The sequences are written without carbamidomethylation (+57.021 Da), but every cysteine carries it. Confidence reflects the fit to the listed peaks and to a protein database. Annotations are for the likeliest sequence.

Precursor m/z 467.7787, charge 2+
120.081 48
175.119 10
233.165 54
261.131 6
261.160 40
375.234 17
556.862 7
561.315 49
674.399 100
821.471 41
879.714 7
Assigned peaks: {"y1": 175.119, "y3": 375.234, "y4": 561.315, "y5": 674.399, "y6": 821.471, "b2": 261.160, "a2": 233.165, "imm. F": 120.081}
Top hit: IFLWSLR
Conf.: firm
Alternatives: none close
Elemental formula: C47H71N11O9 | Error: -0.8 ppm | Bonds covered: 5 of 6 | Precursor neutral mass: 933.543 Da

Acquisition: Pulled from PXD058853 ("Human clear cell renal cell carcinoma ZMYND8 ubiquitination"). The sample comes from Homo sapiens. Recorded for this sample: strain: HEK293T; material: cell lysate immunoprecipitate; genotype: overexpression of tagged ZMYND8, ubiquitin and SPOP. Peptides were produced with trypsin as the protease. Mass spectrometer: LTQ Orbitrap Elite. Charge deconvolution was applied to those fragments whose charge was readable.